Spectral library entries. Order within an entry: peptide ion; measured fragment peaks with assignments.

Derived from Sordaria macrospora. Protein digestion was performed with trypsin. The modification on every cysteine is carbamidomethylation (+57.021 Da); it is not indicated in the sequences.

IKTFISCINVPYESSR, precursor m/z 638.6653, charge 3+
175.119 2 y1
186.123 1
197.128 1 internal VP
228.134 1 internal IN
233.128 5 internal PY-CO
242.186 2 b2
248.071 4 internal SC
249.122 2 internal TF
261.123 2 internal PY
329.180 2
349.183 3 y3
370.176 2
390.164 2 internal PYE
475.196 2 internal SCIN
478.227 9 y4
505.275 2
508.276 6
561.260 2
574.260 1
621.335 2
621.361 4
641.288 15 y5
644.346 1
709.297 1
720.329 1 y6-H2O
721.319 3 y6-NH3
736.389 4
738.342 100 y6
835.453 6
837.406 6 y7
850.457 3 b7
851.443 2
899.461 3
948.541 4
951.460 5 y8
964.502 3
1064.547 1 y9
1077.580 6 b9
1176.642 1 b10
Confidence in the match: confident, 99%

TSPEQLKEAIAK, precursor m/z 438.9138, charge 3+
98.059 13
101.071 7 imm(Q)
102.055 2 imm(E)
116.071 34
129.102 36 y1-H2O
130.086 19 y1-NH3
143.081 30
147.113 26 y1
157.097 4 internal SP-CO
161.092 100 a2
171.076 2 b2-H2O
185.092 2 internal SP
189.087 46 b2
198.525 3
199.108 23 internal PE-CO
200.139 7 y2-H2O
201.124 4 y2-NH3
218.150 29 y2
227.102 24 internal PE
240.098 2 internal EQ-H2O
258.109 2 internal EQ
289.115 8
298.140 2
314.170 2 internal EAI
331.233 5 y3
355.160 29 internal PEQ
376.220 28 y10+++
393.213 5
398.712 2
402.271 13 y4
418.234 9
441.776 9 y8-H2O++
442.264 14 y8-NH3++
450.779 4 y8++
468.244 10 internal PEQL
513.304 6 y5-H2O
515.300 17 y9++
520.294 2
531.314 18 y5
545.818 2
553.300 3
555.332 2
563.826 73 y10++
596.340 5 internal PEQLK
610.316 2
626.391 3
659.409 20 y6
683.409 4
707.369 2
725.386 2 internal PEQLKE
772.492 19 y7
796.422 10
812.445 2
821.438 7
867.460 6
881.502 5
882.540 4 y8-H2O
883.523 10 y8-NH3
900.549 24 y8
909.509 13
980.530 8
1011.560 17
1029.595 14 y9
1213.687 16 y11
Confidence in the match: confident, 99%

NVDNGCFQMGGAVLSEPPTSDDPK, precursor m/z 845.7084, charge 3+
183.113 2 internal LS-H2O
185.165 2 internal VL-CO
186.124 10 a2
199.072 1 internal SE-H2O
201.123 3 internal LS
213.160 1 internal VL
214.118 6 b2
217.080 1 internal SE
226.154 3 y2-H2O
235.108 2
244.165 26 y2
246.091 3 internal MGG
263.102 4
276.135 1 internal FQ
282.182 2
312.155 2
317.127 2 internal QMG
468.190 2
498.219 5 internal PPTSD
500.210 2 b5
516.192 7 internal PTSDD
561.249 2 y5
595.234 2
613.246 76 internal PPTSDD
626.749 2
660.242 3 b6
662.297 1 y6
728.314 1
759.351 11 y7
790.279 2 b7-NH3
807.302 1 b7
829.320 6
838.399 4 y8-H2O
839.386 2 y8-NH3
856.404 100 y8
886.423 2
918.333 5 b8-NH3
935.366 11 b8
942.407 4
967.415 2
985.447 7 y9
1049.369 3 b9-NH3
1052.506 1
1066.409 5 b9
1067.398 2
1072.478 28 y10
1123.422 6 b10
1163.419 4 b11-NH3
1180.465 15 b11
1181.451 3
1185.568 17 y11
1217.440 4
1233.464 5 b12-H2O
1234.467 5 b12-NH3
1251.484 18 b12
1333.517 5 b13-NH3
1350.544 3 b13
1351.564 4
1449.639 2
1586.708 4
1901.859 3
2015.962 4
2160.025 11
2273.085 4
Confidence in the match: confident, 99%